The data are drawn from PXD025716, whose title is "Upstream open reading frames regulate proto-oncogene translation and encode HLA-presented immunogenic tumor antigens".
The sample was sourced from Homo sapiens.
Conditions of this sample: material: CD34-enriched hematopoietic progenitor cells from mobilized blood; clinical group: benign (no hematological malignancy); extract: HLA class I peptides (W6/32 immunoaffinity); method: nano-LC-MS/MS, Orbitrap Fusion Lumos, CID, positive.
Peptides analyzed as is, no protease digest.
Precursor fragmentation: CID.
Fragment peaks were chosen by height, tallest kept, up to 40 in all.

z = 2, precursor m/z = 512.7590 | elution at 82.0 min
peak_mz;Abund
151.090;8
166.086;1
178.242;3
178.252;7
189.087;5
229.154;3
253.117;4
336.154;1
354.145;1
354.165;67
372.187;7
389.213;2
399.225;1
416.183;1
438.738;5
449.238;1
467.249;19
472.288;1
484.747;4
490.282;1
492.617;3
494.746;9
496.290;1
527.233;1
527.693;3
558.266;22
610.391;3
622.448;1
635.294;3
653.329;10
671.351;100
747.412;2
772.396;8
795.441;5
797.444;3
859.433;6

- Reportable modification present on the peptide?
  The answer is no.

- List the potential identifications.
  - ATAQWITSF, firm, 99%

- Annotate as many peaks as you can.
  166.086 = y1 | 189.087 = int TS | 253.117 = y2 | 336.154 = y3-18 | 354.165 = y3 | 372.187 = b4 | 449.238 = y4-18 | 467.249 = y4 | 558.266 = b5 | 653.329 = y5 | 671.351 = b6 | 772.396 = b7 | 859.433 = b8

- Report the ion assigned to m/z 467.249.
  What appears at m/z 467.249 is y4, namely the last 4 residues (ITSF), charge 1+.